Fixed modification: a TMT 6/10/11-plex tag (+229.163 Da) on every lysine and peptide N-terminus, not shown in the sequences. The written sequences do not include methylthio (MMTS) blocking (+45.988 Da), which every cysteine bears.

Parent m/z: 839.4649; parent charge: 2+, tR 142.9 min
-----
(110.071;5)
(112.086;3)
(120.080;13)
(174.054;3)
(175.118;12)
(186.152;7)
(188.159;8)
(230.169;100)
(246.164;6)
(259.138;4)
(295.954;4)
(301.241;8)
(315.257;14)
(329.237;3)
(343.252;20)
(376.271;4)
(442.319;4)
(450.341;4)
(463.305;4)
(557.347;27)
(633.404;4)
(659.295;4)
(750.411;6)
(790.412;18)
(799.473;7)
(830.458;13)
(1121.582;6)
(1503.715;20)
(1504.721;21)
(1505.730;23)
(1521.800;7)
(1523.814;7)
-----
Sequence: LVDLEEEGTSK (prob. 99%)
PTMs: only the fixed ones
Elemental formula: C67[13C]8H126N14[15N]2O26
Calculated mass: 1676.9238 Da
Measured neutral mass: 1676.915 Da
Stretches of unproven order: L4-E5, E7-T9
Identified fragments: 230.169 intact tag; 315.257 a1; 343.252 b1; 376.271 y1; 442.319 b2; 463.305 y2; 557.347 b3; 750.411 y5; 799.473 b5; 830.458 precursor-H2O++; 1121.582 y8

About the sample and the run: Species listed for the study: Mus musculus and Rattus norvegicus. Digestion was done with trypsin. Which instrument? Q Exactive HF.